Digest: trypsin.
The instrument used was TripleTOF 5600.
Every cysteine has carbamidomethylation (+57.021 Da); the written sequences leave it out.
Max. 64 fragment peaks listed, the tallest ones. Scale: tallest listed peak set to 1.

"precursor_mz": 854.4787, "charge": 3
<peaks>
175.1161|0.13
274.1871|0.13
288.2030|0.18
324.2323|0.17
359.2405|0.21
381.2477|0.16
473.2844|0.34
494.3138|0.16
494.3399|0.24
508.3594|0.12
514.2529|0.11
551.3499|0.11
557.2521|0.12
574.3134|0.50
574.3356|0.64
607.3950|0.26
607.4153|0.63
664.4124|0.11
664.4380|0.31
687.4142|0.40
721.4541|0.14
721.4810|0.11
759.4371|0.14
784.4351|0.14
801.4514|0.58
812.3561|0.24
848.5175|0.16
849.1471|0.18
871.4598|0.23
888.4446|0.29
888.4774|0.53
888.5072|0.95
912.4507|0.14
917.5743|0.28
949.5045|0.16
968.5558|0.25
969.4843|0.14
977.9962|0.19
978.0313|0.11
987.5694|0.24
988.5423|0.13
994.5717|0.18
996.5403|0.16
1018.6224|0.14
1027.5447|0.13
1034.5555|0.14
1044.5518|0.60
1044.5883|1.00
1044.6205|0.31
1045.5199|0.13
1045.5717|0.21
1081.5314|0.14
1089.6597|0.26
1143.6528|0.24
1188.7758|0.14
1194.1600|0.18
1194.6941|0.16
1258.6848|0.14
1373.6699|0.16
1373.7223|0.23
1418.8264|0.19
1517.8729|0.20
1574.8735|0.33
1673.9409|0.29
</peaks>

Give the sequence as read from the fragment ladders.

Neutral precursor mass: 2560.414 Da, from m/z 854.4787 at charge 3+.

y series read C-terminus first; origin at water plus a proton (19.018):
y1 175.1161: +156.0983 = R
y2 288.2030: +113.0869 = L/I
y3 359.2405: +71.0375 = A
y4 473.2844: +114.0439 = N
y5 574.3356: +101.0512 = T
y6 687.4142: +113.0786 = L/I
y7 801.4514: +114.0372 = N
y8 888.4774: +87.0260 = S
y 1143.6528: +255.1754 = a gap consistent with R + V
y 1258.6848: +115.0320 = D
y 1373.7223: +115.0375 = D
From: last y ion; to: whole peptide (MH+); difference: 1187.70 = a gap, left open

b series, N-terminal residue first, counted from a proton (1.007):
b 381.2477: +380.2404 = a gap, left open
b 494.3399: +113.0922 = L/I
b 607.4153: +113.0754 = L/I
b 664.4380: +57.0227 = G
b 721.4541: +57.0161 = G
b 917.5743: +196.1202 = a gap consistent with P + V
b 1018.6224: +101.0481 = T
b 1089.6597: +71.0373 = A
b 1574.8735: +485.2138 = a gap, left open
b 1673.9409: +99.0674 = V

The complement of y 1373.7223 lies 99.05 from b 1089.6597: V
The complement of y 1143.6528 lies 156.10 from b 1574.8735: a gap consistent with R, or G + V

These steps get as far as [gap 380.2404]LLGG[gap 196.1202]TAVDD[gap 156.10]VSNLTNALR, leaving the gaps open. Each L may be isoleucine.

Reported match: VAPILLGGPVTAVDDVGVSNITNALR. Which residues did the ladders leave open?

380.2404 Da is VAPI, whose residues add up to 380.242.
196.1202 Da is PV, whose residues add up to 196.121.
156.10 Da is VG, whose residues add up to 156.090.
Calculated mass 2560.422 Da; observed 2560.414 Da.

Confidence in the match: confident
Marked peaks: 175.1161 (y1+) | 288.2030 (y2+) | 324.2323 (int. PIL) | 359.2405 (y3+) | 381.2477 (b4+) | 473.2844 (y4+) | 494.3399 (b5+) | 551.3499 (int. PILLGG) | 574.3356 (y5+) | 607.4153 (b6+) | 664.4380 (b7+) | 687.4142 (y6+) | 721.4541 (b8+) | 784.4351 (y7-NH3+) | 801.4514 (y7+) | 871.4598 (y8-NH3+) | 888.4774 (y8+) | 912.4507 (y18-NH3++) | 917.5743 (b10+) | 949.5045 (y19++) | 969.4843 (y20-NH3++) | 977.9962 (y20++) | 987.5694 (y9+) | 1018.6224 (b11+) | 1027.5447 (y10-NH3+) | 1034.5555 (y21++) | 1044.5883 (y10+) | 1089.6597 (b12+) | 1143.6528 (y11+) | 1188.7758 (b13+) | 1258.6848 (y12+) | 1373.7223 (y13+) | 1418.8264 (b15+) | 1517.8729 (b16+) | 1574.8735 (b17+) | 1673.9409 (b18+)